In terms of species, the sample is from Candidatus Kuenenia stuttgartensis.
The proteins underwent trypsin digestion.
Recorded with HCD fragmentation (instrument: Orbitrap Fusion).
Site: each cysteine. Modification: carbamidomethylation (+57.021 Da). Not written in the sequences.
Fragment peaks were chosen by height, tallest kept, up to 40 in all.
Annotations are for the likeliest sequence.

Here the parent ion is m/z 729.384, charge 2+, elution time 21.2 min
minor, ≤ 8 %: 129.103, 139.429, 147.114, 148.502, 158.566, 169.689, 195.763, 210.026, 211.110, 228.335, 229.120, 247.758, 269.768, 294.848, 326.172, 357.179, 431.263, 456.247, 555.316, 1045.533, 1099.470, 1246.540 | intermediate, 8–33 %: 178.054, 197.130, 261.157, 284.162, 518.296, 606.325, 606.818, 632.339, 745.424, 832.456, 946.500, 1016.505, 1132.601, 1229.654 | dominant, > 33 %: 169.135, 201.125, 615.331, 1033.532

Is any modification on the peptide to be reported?
No, nothing to report.

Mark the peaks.
147.114 [y1+], 261.157 [y2+], 431.263 [y4+], 518.296 [y5+], 632.339 [y6+], 745.424 [y7+], 832.456 [y8+], 946.500 [y9+], 1033.532 [y10+], 1132.601 [y11+], 1229.654 [y12+], 615.331 [y12++], 229.120 [b2+], 326.172 [b3+], 129.103 [y1-H2O+], 1016.505 [y10-NH3+], 606.325 [y12-H2O++], 606.818 [y12-NH3++], 211.110 [b2-H2O+], 201.125 [a2+], 169.135 [int(PV-CO)], 197.130 [int(PV)], 284.162 [int(PVS)]

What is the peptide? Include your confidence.
DIPVSNSLNSGINK
Conf.: 99%

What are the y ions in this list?
y1, y2, y4, y5, y6, y7, y8, y9, y10, y11 and y12.

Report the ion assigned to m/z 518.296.
The peak at m/z 518.296 is assigned to y5+, which represents the last 5 residues (SGINK), charge 1+.

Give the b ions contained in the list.
b2 and b3.